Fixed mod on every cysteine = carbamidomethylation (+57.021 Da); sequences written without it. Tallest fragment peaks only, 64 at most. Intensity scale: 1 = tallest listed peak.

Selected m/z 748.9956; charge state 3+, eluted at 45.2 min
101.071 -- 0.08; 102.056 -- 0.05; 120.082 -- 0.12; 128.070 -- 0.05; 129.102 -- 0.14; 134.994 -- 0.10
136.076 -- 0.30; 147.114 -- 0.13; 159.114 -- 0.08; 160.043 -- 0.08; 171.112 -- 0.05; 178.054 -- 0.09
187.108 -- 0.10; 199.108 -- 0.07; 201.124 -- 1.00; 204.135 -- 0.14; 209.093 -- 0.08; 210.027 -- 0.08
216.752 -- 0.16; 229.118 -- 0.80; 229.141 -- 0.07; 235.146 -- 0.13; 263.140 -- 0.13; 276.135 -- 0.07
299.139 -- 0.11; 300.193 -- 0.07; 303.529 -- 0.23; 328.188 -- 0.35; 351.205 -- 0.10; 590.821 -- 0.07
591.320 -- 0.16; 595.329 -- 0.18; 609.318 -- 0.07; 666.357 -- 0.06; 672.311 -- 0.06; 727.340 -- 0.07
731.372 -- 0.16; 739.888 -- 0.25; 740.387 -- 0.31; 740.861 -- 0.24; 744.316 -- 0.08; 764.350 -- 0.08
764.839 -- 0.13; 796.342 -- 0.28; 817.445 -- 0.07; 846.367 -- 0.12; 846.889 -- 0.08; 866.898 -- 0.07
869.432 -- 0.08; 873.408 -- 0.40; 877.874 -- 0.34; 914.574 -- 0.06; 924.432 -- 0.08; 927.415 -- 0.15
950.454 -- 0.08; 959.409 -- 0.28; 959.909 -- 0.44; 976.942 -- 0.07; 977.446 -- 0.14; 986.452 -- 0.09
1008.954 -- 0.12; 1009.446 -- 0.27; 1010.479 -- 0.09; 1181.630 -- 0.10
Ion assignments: {"147.11": "y1", "204.14": "y2", "351.21": "y3", "595.33": "y5", "666.36": "y6", "950.45": "y8", "796.34": "y13^2", "877.87": "y14^2", "959.41": "y15^2", "1008.95": "y16^2", "229.12": "b2", "328.19": "b3", "129.10": "y1-H2O", "187.11": "y2-NH3", "744.32": "y12-NH3^2", "764.35": "y13-CH4SO^2", "927.42": "y15-CH4SO^2", "976.94": "y16-CH4SO^2", "201.12": "a2", "300.19": "a3", "235.15": "VY-CO internal", "263.14": "VY internal", "101.07": "Imm-Q", "102.06": "Imm-E", "120.08": "Imm-F", "136.08": "Imm-Y", "959.91": "y15^2 M+1", "977.45": "y16-CH4SO^2 M+1"}
Potential peptides:
1. DIVYYSQCEHHM(ox)APFFGK [90%]
PTMs: oxidation on M12 | Precursor mass error: -5.3 ppm | Explained intensity: 58% | Bond coverage: 10 of 17 | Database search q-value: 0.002 | Order taken from the database: D1-I2, S6-H10, H11-M12, P14-F15

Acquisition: The sample was sourced from Cohnella sp. Sample conditions: strain: 56 VKM B-36720; genome: JAZDQE000000000; material: culture supernatant (secretome); extract: in-gel tryptic digest. Protein cleavage by trypsin. MS instrument: Q Exactive HF | fragmentation: HCD.